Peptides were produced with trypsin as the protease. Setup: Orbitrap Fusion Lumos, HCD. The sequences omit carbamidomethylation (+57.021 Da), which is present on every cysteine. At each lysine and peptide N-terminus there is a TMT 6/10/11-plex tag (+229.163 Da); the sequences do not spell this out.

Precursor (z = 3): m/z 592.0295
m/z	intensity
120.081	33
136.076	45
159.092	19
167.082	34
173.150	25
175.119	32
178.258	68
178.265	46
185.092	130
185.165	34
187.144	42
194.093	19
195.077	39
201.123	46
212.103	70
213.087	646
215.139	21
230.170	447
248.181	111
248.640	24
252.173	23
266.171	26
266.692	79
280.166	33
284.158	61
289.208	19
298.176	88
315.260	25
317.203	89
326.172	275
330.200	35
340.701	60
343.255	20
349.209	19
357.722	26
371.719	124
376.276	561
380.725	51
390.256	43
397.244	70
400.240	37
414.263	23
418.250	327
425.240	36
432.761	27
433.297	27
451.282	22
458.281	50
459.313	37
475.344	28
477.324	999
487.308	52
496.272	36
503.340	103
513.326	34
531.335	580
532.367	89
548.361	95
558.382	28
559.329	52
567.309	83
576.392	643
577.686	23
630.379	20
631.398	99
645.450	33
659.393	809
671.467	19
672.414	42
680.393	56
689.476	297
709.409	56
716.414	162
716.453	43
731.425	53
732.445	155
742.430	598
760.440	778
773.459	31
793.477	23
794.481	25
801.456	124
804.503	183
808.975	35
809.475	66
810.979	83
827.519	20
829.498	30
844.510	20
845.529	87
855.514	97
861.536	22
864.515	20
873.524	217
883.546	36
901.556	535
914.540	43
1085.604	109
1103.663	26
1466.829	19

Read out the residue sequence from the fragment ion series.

Charge 3+ and m/z 592.0295 put the neutral mass of the precursor at 1773.067 Da.

From a start of water plus a proton (19.018), the y ions read from the C-terminal end:
y1 376.276: +357.258 = K(+229.16)
y2 477.324: +101.048 = T
y3 576.392: +99.068 = V
y4 689.476: +113.084 = L/I
y5 804.503: +115.027 = D
y6 901.556: +97.053 = P
Last y -> MH+ (whole peptide): 872.52 = a stretch of undetermined residues

b ladder (N-terminus first), start = proton (1.007):
b1 317.203: +316.196 = S with the terminal +229.16
b2 418.250: +101.047 = T
b3 531.335: +113.085 = L/I
b4 659.393: +128.058 = Q
b5 760.440: +101.047 = T
b6 873.524: +113.084 = L/I
b8 1085.604: +212.080 = tentatively D + P, order unknown

The sequence assigned to this spectrum is STLQTLPDIVTK, and its computed mass is 1773.065 Da. The steps do not tell L from I, so the letters chosen there are not shown by the ladders.

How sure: very strong
Fragment ions: 185.092 -> int. PD-CO, 187.144 -> int. TL-CO, 201.123 -> int. VT, 213.087 -> int. PD, 215.139 -> int. TL, 230.170 -> cleaved tag, 289.208 -> a1, 317.203 -> b1, 326.172 -> int. LPD, 376.276 -> y1, 390.256 -> a2, 400.240 -> b2-H2O, 418.250 -> b2, 425.240 -> int. PDIV, 451.282 -> y6++, 459.313 -> y2-H2O, 477.324 -> y2, 503.340 -> a3, 513.326 -> b3-H2O, 531.335 -> b3, 558.382 -> y3-H2O, 576.392 -> y3, 631.398 -> a4, 659.393 -> b4, 671.467 -> y4-H2O, 689.476 -> y4, 732.445 -> a5, 742.430 -> b5-H2O, 760.440 -> b5, 804.503 -> y5, 845.529 -> a6, 855.514 -> b6-H2O, 873.524 -> b6, 883.546 -> y6-H2O, 901.556 -> y6, 1085.604 -> b8
Looks chimeric with: EHALLAYTLGVK (3+), giving 475.344 -> y2, 496.272 -> b2, 532.367 -> y3, 567.309 -> b3, 645.450 -> y4, 680.393 -> b4, 793.477 -> b5, 864.515 -> b6